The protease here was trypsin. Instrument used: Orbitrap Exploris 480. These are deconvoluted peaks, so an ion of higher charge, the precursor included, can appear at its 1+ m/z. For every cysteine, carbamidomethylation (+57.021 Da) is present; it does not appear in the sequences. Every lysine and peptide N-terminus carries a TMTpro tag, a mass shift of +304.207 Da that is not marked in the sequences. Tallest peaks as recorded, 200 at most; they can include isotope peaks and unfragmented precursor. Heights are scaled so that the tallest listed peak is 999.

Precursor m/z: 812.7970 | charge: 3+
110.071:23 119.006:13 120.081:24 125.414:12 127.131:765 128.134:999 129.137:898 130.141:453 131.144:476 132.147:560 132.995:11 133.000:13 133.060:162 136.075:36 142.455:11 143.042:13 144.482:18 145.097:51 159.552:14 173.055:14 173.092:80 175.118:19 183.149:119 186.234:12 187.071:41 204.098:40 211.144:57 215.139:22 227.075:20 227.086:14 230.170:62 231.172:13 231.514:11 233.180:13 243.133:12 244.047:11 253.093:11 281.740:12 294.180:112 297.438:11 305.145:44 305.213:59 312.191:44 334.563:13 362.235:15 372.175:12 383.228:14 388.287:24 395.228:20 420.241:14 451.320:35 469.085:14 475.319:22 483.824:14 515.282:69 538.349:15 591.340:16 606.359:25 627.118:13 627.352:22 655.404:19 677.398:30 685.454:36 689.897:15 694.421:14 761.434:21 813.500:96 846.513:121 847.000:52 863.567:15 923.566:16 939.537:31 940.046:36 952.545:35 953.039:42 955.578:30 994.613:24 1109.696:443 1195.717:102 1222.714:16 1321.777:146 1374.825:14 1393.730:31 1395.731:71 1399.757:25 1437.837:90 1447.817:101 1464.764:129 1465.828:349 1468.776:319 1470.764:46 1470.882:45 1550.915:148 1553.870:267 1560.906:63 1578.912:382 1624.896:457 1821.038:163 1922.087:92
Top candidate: GLMAKPDGSIIETPITAN, confident
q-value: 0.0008
Cleavage: one end was not made by the enzyme
Stretches of unproven order: P6-D7, I11-E12, P14-I15, A17-N18
Peak identities: y2 204.10; y3 305.15; y5 515.28; b1 362.24; b2 475.32; b3 606.36; b4 677.40; b5 1109.70; b7 1321.78; b8²⁺ 689.90; b9 1465.83; b10 1578.91; b12 1821.04; b13 1922.09; y2-NH3 187.07; b9-H2O 1447.82; b10-H2O 1560.91; b13-H2O²⁺ 952.55; a9 1437.84; a10 1550.92; TA-CO internal 145.10; DG internal 173.06; TA internal 173.09; PI-CO internal 183.15; PI internal 211.14; IT internal 215.14; IE internal 243.13; TPI-H2O internal 294.18; TPI internal 312.19; PITA internal 383.23; tag ion 305.21; reporter ion 127.13; reporter ion 128.13; reporter ion 129.14; reporter ion 130.14; reporter ion 131.14; reporter ion 132.15; b13-H2O²⁺+i 953.04